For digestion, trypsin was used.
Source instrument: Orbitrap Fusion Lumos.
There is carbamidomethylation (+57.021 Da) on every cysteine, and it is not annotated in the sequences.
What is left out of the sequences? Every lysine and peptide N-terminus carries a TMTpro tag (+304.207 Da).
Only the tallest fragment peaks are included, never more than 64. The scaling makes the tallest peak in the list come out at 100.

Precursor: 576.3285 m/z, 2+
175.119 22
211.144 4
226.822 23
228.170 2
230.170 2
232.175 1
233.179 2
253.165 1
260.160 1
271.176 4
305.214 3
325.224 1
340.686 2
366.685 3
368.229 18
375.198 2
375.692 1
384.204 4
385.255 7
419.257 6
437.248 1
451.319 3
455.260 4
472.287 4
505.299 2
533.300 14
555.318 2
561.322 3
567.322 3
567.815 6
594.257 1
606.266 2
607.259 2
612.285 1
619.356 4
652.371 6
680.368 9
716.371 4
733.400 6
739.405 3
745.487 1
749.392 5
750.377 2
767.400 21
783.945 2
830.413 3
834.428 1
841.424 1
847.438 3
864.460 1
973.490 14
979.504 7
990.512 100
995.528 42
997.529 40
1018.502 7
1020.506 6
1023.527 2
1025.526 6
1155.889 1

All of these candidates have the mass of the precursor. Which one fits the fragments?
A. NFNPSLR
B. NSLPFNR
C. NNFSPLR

Option C. Matched b and y fragment ions: 6 for A, 3 for B and 10 for C.

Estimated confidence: near certain
Peak labels: 175.119 is y(1), 271.176 is y(2)-NH3, 305.214 is whole tag, 368.229 is y(3)-NH3, 385.255 is y(3), 419.257 is b(1), 455.260 is y(4)-NH3, 472.287 is y(4), 533.300 is b(2), 567.322 is parent-H2O^2, 567.815 is parent-NH3^2, 619.356 is y(5), 652.371 is a(3), 680.368 is b(3), 716.371 is y(6)-NH3, 733.400 is y(6), 739.405 is a(4), 749.392 is b(4)-H2O, 750.377 is b(4)-NH3, 767.400 is b(4), 864.460 is b(5)